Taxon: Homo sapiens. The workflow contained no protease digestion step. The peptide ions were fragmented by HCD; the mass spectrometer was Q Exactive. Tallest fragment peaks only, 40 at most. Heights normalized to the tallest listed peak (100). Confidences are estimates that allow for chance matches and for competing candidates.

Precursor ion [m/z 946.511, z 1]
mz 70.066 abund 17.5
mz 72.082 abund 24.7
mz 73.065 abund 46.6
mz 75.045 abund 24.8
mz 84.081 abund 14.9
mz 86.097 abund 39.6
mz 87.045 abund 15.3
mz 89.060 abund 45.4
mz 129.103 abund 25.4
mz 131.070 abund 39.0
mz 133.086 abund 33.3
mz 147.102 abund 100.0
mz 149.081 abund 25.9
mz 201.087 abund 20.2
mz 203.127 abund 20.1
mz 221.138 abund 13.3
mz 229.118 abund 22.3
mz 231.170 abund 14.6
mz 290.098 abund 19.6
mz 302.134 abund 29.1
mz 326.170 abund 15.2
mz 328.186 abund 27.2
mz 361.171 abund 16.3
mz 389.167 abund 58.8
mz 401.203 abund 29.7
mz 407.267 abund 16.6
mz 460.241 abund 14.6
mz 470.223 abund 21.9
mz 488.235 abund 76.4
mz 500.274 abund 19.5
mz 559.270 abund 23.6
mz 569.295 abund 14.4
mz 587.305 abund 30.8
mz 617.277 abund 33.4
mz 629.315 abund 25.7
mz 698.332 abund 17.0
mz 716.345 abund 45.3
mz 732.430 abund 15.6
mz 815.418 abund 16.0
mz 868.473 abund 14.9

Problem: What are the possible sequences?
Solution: AEVTSVEVL (confident, 99%)

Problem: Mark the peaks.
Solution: Imm-V 72.082, Imm-L/I 86.097, b2 201.087, y2 231.170, internal VEV 328.186, b4 401.203, a5 460.241, b5-H2O 470.223, b5 488.235, b6-H2O 569.295, b6 587.305, b7-H2O 698.332, b7 716.345, b8 815.418

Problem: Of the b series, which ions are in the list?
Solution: b2, b4, b5, b6, b7 and b8.

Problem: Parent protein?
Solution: Putative protein ZNF815 (ZNF815P, A8K554), residues 122 to 130.

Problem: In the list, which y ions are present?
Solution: y2.

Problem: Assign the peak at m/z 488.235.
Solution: The ion observed at m/z 488.235 is b5. It represents the first 5 residues (AEVTS), charge 1+.